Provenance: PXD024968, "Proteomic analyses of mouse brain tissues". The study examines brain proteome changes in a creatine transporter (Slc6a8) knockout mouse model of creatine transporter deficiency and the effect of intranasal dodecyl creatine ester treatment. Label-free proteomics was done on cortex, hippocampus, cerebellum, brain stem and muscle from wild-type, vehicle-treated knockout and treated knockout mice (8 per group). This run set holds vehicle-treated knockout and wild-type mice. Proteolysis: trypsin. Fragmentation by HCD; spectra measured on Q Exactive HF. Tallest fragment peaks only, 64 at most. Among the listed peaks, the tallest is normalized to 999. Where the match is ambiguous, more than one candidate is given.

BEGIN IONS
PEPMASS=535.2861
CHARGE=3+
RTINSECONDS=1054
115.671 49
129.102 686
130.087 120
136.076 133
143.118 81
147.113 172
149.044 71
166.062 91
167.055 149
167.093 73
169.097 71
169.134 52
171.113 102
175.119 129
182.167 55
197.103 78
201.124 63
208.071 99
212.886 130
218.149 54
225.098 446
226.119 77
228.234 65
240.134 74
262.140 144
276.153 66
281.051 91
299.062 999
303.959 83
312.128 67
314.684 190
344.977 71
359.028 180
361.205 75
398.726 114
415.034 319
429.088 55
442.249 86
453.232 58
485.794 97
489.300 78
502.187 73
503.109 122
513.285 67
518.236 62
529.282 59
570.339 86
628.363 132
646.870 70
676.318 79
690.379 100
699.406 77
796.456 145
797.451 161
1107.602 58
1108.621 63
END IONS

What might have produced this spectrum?
SHSGKYDLQVKVDK
Assignment confidence: very high, 99%
Close rivals: none close

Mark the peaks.
y(1)-H2O+ at 129.102 | y(1)-NH3+ at 130.087 | Imm-Y at 136.076 | y(1)+ at 147.113 | a(2)+ at 197.103 | b(2)+ at 225.098 | y(2)+ at 262.140 | b(3)+ at 312.128 | y(3)+ at 361.205 | y(4)+ at 489.300 | prec-H2O+++ at 529.282 | y(11)++ at 646.870 | y(12)++ at 690.379 | y(6)-NH3+ at 699.406 | y(9)+ at 1107.602

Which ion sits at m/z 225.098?
Peak at m/z 225.098, assigned b(2)+: the first 2 residues (SH), charge 1+.

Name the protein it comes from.
Myosin-binding protein C, slow-type (Mybpc1, A0A571BEN1), residues 873 to 886.